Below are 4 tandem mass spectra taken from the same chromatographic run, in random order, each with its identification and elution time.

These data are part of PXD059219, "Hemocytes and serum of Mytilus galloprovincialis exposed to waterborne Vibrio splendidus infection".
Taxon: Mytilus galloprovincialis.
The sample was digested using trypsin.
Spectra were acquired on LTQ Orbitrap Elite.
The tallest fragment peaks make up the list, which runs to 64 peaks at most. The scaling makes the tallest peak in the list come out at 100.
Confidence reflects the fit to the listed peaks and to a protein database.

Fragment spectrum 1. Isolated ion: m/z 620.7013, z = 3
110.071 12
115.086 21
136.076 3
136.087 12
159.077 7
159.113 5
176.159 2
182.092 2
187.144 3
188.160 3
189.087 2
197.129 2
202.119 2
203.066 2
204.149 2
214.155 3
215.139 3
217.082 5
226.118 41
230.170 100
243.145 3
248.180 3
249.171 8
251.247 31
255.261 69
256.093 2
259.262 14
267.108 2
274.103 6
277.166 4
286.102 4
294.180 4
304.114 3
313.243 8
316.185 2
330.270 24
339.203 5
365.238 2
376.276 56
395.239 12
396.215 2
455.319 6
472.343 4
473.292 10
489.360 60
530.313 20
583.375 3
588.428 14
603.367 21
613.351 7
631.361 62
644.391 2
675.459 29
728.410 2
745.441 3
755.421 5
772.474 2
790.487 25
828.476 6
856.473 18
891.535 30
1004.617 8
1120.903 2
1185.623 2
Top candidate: TGDK[TMT6plex]PQITDSVIK[TMT6plex] [99%]
Explained peaks: 159.077 b2, 230.170 cleaved tag, 256.093 b3-H2O, 274.103 b3, 286.102 TDS-H2O internal, 304.114 TDS internal, 316.185 b4(2+), 339.203 PQI internal, 376.276 y1, 489.360 y2, 530.313 GDK[TMT6plex] internal, 583.375 K[TMT6plex]PQ internal, 588.428 y3, 603.367 a4, 613.351 b4-H2O, 631.361 b4, 675.459 y4, 728.410 b5, 772.474 y5-H2O, 790.487 y5, 828.476 a6, 856.473 b6, 891.535 y6, 1004.617 y7, 1185.623 b9
Retention time: 88.1 min

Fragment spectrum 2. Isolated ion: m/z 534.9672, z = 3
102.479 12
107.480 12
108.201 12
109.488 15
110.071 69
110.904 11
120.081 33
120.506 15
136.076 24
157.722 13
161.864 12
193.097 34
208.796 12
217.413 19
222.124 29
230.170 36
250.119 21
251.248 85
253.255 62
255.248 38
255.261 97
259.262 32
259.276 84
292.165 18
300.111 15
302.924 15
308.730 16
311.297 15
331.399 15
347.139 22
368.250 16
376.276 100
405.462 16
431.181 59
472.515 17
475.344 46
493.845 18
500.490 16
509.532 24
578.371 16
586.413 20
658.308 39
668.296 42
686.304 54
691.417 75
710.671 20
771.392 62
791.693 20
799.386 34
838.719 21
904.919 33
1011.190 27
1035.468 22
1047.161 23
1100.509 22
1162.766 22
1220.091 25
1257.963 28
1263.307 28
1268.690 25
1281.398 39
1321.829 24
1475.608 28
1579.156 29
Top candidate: C[Carbamidomethyl]RNPASIISEVK[TMT6plex] [99%]
Explained peaks: 230.170 cleaved tag, 300.111 b2-NH3, 376.276 y1, 431.181 b3, 475.344 y2, 658.308 a6, 668.296 b6-H2O, 686.304 b6, 691.417 y4, 771.392 a7, 799.386 b7
Retention time: 87.1 min

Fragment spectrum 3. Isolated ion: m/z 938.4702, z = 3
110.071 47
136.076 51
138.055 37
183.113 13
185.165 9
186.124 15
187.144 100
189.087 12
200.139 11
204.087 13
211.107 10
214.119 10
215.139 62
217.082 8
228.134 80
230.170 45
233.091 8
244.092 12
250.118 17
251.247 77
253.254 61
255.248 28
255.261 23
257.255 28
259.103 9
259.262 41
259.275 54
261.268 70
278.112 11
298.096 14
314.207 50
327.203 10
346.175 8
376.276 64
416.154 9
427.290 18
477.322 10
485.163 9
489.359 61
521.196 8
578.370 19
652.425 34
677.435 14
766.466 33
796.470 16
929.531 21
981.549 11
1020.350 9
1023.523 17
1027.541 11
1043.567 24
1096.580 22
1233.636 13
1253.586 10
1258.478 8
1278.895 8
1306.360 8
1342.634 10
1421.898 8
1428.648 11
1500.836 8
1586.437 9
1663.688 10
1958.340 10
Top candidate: TIVLLHC[Carbamidomethyl]GEC[Carbamidomethyl]SASENVNYNYLK[TMT6plex] [99%]
Explained peaks: 110.071 imm. H, 136.076 imm. Y, 187.144 a2, 215.139 b2, 230.170 cleaved tag, 314.207 b3, 376.276 y1, 427.290 b4, 489.359 y2, 652.425 y3, 677.435 b6, 766.466 y4, 929.531 y5, 1023.523 b9, 1043.567 y6, 1428.648 b13
Retention time: 117.4 min

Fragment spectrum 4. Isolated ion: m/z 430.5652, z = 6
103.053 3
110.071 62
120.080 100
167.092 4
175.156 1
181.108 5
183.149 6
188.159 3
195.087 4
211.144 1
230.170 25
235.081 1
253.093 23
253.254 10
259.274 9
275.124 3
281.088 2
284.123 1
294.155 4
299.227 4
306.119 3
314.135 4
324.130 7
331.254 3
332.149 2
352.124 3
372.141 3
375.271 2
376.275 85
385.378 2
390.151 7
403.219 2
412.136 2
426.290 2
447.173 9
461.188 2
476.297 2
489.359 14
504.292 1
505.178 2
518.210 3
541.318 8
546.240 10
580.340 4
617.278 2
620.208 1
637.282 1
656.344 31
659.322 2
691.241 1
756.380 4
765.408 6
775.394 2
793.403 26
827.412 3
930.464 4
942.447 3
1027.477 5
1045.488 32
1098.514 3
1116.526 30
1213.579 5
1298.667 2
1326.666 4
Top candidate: [TMT6plex]-PVDDHHDAPIVGHHDAFLK[TMT6plex] [99%]
Explained peaks: 110.071 imm. H, 120.080 imm. F, 167.092 GH-CO internal, 183.149 PI-CO internal, 195.087 GH internal, 211.144 PI internal, 230.170 cleaved tag, 253.093 DH internal, 275.124 HH internal, 284.123 DAP internal, 294.155 VGH internal, 299.227 a1, 324.130 HDA internal, 332.149 GHH internal, 376.275 y1, 390.151 DHH internal, 426.290 b2, 447.173 GHHD internal, 461.188 HHDA internal, 489.359 y2, 504.292 PIVGH internal, 505.178 DDHH internal, 541.318 b3, 656.344 b4, 765.408 a5, 775.394 b5-H2O, 793.403 b5, 930.464 b6, 1027.477 b7-H2O, 1045.488 b7, 1098.514 b8-H2O, 1116.526 b8, 1213.579 b9, 1298.667 a10, 1326.666 b10
Retention time: 78.2 min